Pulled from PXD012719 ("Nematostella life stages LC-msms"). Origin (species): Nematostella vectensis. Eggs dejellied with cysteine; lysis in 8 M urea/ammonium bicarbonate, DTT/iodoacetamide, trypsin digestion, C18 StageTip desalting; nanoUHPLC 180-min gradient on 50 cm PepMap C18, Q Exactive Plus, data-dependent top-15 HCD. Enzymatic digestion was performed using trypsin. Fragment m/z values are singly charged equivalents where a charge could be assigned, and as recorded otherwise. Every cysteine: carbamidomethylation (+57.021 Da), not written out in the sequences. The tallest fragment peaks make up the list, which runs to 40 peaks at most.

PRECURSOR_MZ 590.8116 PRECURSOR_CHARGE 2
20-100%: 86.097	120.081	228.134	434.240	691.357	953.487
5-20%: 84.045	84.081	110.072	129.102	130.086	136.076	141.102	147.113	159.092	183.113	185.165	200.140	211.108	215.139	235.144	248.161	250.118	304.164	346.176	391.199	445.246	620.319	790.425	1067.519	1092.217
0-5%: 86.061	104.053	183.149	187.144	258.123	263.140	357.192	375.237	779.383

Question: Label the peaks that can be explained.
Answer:
147.113  y1 +K
248.161  y2 +T
434.240  y3 +W
620.319  y4 +W
691.357  y5 +A
790.425  y6 +V
953.487  y7 +Y
228.134  b2 +LN
391.199  b3 +Y
129.102  y1-H2O
130.086  y1-NH3
211.108  b2-NH3
200.140  a2
235.144  internal YV-CO
258.123  internal AW
263.140  internal YV
357.192  internal VAW
84.081  imm. K-NH3
86.097  imm. L/I
136.076  imm. Y
159.092  imm. W

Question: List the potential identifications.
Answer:
#1 LNYVAWWTK | near certain

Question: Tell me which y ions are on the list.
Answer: y1, y2, y3, y4, y5, y6 and y7.

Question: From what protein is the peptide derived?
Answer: Glycoside hydrolase family 5 domain-containing protein (NEMVEDRAFT_v1g243050, A7S5R9), residues 126 to 134; it is shared, with other genes numbering 1.